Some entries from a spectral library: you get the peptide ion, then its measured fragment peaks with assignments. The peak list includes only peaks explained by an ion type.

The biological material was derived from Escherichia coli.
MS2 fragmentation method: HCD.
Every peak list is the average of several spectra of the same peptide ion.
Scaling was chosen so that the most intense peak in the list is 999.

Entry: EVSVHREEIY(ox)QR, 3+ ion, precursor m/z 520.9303
110.072[220] [immonium H]
136.076[92] [immonium Y]
175.119[277] [y1]
201.123[584] [a2]
211.107[97] [b2-H2O]
229.118[61] [b2]
298.139[103] [b3-H2O]
303.177[60] [y2]
415.884[65] [y9+++]
444.893[92] [y10+++]
474.733[67] [b8-H2O++]
482.236[129] [y3]
505.257[198] [y7++]
514.927[314] [parent-H2O+++]
564.779[44] [y8-H2O++]
573.786[628] [y8++]
595.319[93] [y4]
623.320[191] [y9++]
658.328[88] [y10-NH3++]
666.836[999] [y10++]
716.370[61] [y11++]
724.365[52] [y5]
853.406[62] [y6]
Estimated probability: 0.99

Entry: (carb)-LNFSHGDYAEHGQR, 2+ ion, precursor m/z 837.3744
120.081[123] [immonium F]
129.103[226] [a1]
157.098[212] [b1]
175.119[200] [y1]
195.087[63] [int. HG]
197.103[50] [int. SH-CO]
225.097[75] [int. SH]
271.141[440] [b2]
360.199[162] [y3]
390.209[52] [a3]
418.207[153] [b3]
497.259[459] [y4]
505.238[55] [b4]
585.260[509] [y10++]
624.292[53] [b5-H2O]
626.296[128] [y5]
628.773[182] [y11++]
697.338[206] [y6]
702.309[174] [y12++]
750.814[82] [y13-NH3++]
759.331[245] [y13++]
828.863[353] [parent-NH3++]
860.402[439] [y7]
975.429[213] [y8]
1015.419[53] [y9-NH3]
1032.452[999] [y9]
1169.513[443] [y10]
1256.541[381] [y11]
1257.529[145] [y11 13C]
1403.601[79] [y12]
Estimated probability: 0.99

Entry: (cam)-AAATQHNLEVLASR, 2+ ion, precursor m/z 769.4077
110.073[303] [immonium H]
172.109[904] [a2]
175.120[271] [y1]
200.105[999] [b2]
271.142[497] [b3]
333.190[226] [y3]
354.180[306] [b4-H2O]
372.192[375] [b4]
446.277[232] [y4]
545.350[189] [y5]
674.387[320] [y6]
787.476[455] [y7]
901.515[667] [y8]
1038.572[963] [y9]
1166.630[237] [y10]
1267.687[247] [y11]
1338.726[196] [y12]
Estimated probability: 0.99